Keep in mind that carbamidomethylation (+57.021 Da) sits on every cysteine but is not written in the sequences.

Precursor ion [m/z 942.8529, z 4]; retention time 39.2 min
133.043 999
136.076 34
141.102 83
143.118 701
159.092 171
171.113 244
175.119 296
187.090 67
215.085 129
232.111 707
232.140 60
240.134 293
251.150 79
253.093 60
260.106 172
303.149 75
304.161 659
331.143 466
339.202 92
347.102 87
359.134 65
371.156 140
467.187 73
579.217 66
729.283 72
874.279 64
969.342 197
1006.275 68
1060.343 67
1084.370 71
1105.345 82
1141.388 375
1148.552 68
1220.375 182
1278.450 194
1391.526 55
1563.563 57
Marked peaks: y1 +R (175.119), y2 +E (304.161), y4 +CD (579.217), y7 +TCE (969.342), y8 +D (1084.370), y9 +G (1141.388), y10 +H (1278.450), y11 +I (1391.526), y13 +GD (1563.563), b2 +GI (171.113), b3 +C (331.143), a2 (143.118), a3 (303.149), internal CV-CO (232.111), internal IH (251.150), internal HD (253.093), internal CV (260.106), internal CGE (347.102), internal GDW (359.134), internal DPTG (371.156), internal HDVD (467.187), immonium C(cam) (133.043), immonium W (159.092)
Peptide candidates:
* GICVCGECSCHDVDPTGDWGDIHGDTCECDER, probability 90%
Elemental formula: C146H218N46O60S6 | Precursor error: +2.1 ppm | Bond coverage: 11 of 31 | Organism: Equus caballus | Neutral mass: 3767.382 Da | Order taken from the database: G1-I2, V4-W19, G20-D21, T26-E28, C29-D30

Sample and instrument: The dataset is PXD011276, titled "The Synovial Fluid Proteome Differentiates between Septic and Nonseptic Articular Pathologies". The sample material stems from Equus caballus. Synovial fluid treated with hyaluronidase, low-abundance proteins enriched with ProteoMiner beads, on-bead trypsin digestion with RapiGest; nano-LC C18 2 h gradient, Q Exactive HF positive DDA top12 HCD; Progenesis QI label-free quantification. The peptides result from digestion with trypsin.